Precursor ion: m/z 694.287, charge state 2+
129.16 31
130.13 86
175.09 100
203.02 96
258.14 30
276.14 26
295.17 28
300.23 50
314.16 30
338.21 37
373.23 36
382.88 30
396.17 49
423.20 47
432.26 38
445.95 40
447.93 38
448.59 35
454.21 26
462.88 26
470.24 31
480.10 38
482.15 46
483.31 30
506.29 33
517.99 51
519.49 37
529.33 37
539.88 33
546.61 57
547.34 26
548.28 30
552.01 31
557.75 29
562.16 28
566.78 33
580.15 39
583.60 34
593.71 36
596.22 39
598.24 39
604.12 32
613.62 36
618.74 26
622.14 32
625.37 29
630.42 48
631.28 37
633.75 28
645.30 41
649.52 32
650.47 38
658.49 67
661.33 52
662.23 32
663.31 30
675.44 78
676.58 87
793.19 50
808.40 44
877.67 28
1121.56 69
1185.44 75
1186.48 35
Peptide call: TTDDM(+15.99)FDNGVEK (confident)
Modified residues: oxidation on M5 | Formula: C56H86N14O25S | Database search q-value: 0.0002 | Taxon: Ruminiclostridium cellulolyticum
Fragment annotation: 175.09 is a2 | 203.02 is b2 | 1185.44 is y10 | 661.33 is y6 | 808.40 is y7 | 580.15 is b5 | 432.26 is y4 | 1186.48 is y10 iso1 | 258.14 is y2-H2O | 562.16 is b5-H2O | 276.14 is y2

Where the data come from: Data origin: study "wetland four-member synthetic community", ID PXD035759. Conditions of this sample: organism: Ruminiclostridium cellulolyticum + Desulfovibrio vulgaris + Methanospirillum hungatei + Methanosaeta concilii; strain: H10 + Hildenborough + JF-1 + GP6; material: cells (quad-culture cell pellet); medium: modified VM medium with 10 g/L cellulose. The sample was digested using trypsin. Fragment spectra were generated by HCD and measured on LTQ Orbitrap Elite. Low-resolution MS/MS; allow 0.5 m/z on fragment masses.